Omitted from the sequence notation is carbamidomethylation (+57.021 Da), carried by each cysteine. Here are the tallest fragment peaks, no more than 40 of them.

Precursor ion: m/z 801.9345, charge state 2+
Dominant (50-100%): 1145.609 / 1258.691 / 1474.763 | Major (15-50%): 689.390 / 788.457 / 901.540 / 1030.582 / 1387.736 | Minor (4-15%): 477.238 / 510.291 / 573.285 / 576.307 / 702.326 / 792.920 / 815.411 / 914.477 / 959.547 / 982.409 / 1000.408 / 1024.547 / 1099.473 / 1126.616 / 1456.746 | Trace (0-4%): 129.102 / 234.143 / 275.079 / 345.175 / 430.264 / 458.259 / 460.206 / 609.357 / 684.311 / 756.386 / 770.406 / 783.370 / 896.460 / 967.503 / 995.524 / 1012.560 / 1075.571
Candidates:
* KSEIDEIVLVGGSTR	very strong
Chemical formula: C68H119N19O25
Calculated mass: 1601.8625 Da
Backbone bonds with an ion: 10 of 14
Residues whose order the peaks leave open: G11-R15
Ions assigned: 345.18 (b3), 430.26 (a4), 458.26 (b4), 477.24 (y5), 573.29 (b5), 576.31 (y6), 684.31 (b6-H2O), 689.39 (y7), 702.33 (b6), 788.46 (y8), 815.41 (b7), 896.46 (b8-H2O), 901.54 (y9), 914.48 (b8), 1030.58 (y10), 1145.61 (y11), 1258.69 (y12), 1387.74 (y13), 1456.75 (y14-H2O), 1474.76 (y14)

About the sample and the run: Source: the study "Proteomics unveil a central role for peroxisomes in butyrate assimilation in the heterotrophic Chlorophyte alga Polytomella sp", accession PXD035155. The sample was sourced from Polytomella sp. SAG 198.80. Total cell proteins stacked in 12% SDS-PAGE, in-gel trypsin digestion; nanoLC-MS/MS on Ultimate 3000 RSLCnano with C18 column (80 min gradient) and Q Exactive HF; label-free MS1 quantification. Conditions of this sample: strain: SAG 198.80; material: cells; medium: HAP medium with acetate (1 gC/L); time: exponential growth phase. enzyme=trypsin. Which instrument? Q Exactive HF.